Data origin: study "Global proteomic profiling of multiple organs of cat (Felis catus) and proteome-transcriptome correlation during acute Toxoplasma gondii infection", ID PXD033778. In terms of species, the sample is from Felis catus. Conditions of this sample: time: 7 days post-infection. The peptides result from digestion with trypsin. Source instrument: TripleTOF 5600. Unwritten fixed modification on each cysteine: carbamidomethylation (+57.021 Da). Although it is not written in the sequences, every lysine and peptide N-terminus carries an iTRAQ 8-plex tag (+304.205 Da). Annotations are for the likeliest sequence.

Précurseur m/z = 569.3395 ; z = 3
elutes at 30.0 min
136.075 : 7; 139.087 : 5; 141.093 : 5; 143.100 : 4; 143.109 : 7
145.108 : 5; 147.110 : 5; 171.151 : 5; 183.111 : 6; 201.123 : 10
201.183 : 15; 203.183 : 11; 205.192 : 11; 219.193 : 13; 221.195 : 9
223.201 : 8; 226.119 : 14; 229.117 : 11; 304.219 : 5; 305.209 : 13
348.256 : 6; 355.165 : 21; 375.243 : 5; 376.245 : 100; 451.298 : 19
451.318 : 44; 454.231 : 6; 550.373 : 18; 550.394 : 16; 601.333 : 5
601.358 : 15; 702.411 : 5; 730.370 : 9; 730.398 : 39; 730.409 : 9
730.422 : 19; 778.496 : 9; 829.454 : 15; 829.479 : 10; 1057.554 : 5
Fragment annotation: b1 376.25; y1 451.32; b4 730.40; y2 550.39; b3 601.36; int(PQ) 226.12; int(EV) 229.12; b5 829.48; int(EV-CO) 201.12; y4 778.50; a1 348.26; int(PQEV) 454.23; a4 702.41
Best match: APQEVVEVVK
ID confidence: 0.99
Other possibilities: -
Mods: only the fixed ones; Elemental formula: C63[13C]14H132N18[15N]2O22; Theoretical neutral mass: 1705.0235 Da; Precursor mass error: -15.7 ppm; Bond coverage: 7 of 9; Protein: H/ACA ribonucleoprotein complex subunit DKC1 (DKC1, A0ABI7VTA7); Position in protein: 554-563; Organism: Felis catus; Measured neutral mass: 1704.997 Da